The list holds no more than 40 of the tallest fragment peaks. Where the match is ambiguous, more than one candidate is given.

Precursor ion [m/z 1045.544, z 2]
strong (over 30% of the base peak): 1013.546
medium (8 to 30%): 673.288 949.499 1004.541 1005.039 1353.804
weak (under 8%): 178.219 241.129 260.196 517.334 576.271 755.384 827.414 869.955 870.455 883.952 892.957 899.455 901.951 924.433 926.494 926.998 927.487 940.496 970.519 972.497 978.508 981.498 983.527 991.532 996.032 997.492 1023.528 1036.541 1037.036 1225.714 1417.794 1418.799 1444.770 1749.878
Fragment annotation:
  260.20 y2 +IK
  517.33 y5 +SGI
  1417.79 y12
  673.29 b6
  899.46 b8 +LL
  972.50 b17++
  1353.80 y12-CH4SO
  241.13 b2-NH3
  1013.55 precursor-CH4SO++
  1036.54 precursor-H2O++
  1037.04 precursor-NH3++
  1418.80 y12 isotope
Proposed sequence: TREGNDLLREM[Oxidation]LESGIIK [0.90]
Modified residues: oxidation on M11
Chemical formula: C87H152N26O31S
Monoisotopic mass: 2089.0838 Da
Share of listed intensity explained: 56%
Bonds covered: 5 of 17
Protein: ATP synthase subunit beta (atpD, A5FLS1)
Observed mass: 2089.073 Da

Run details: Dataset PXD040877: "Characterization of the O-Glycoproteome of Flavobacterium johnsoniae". Source organism: Flavobacterium johnsoniae UW101. Recorded for this sample: strain: UW101; extract: SDS-PAGE gel bands, trypsin digest. Protease used: trypsin. Data acquired on Orbitrap Fusion Lumos.